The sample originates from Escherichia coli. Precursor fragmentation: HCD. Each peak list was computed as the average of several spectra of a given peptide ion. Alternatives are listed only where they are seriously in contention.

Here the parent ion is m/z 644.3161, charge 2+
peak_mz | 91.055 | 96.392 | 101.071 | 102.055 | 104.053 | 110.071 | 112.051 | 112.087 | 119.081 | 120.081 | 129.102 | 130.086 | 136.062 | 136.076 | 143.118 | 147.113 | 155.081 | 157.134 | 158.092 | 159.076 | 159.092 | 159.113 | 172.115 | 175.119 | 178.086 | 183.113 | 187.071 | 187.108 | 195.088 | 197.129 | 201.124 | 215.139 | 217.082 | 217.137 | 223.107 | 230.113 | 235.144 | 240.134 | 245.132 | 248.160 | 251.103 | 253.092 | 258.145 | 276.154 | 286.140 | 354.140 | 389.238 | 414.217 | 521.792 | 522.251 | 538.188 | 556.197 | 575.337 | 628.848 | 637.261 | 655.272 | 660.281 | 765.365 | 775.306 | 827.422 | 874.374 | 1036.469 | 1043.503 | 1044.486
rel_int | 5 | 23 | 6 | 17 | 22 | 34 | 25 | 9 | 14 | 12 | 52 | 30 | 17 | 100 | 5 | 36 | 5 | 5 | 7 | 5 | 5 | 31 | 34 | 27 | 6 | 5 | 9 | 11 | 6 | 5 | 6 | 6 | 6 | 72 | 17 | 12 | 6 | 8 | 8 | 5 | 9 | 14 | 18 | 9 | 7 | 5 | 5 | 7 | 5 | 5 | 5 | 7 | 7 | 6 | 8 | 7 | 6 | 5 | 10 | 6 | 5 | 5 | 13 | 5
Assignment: MISEHDSVLEK (confident)
Modified residues: none | Theoretical neutral mass: 1286.6177 Da | Explained intensity: 39% | Backbone bonds with an ion: 6 of 10 | Stretches of unproven order: M1-I2, S3-E4, H5-D6, S7-V8
Peak identities: 147.113 y1 +K | 276.154 y2 +E | 389.238 y3 +L | 575.337 y5 +SV | 827.422 y7 +HD | 414.217 y7^2+ | 1043.503 y9 +SE | 522.251 y9^2+ | 245.132 b2 +MI | 129.102 y1-18 | 130.086 y1-17 | 258.145 y2-18 | 217.137 a2 | 354.140 int. SEH | 102.055 immonium E | 104.053 immonium M | 110.071 immonium H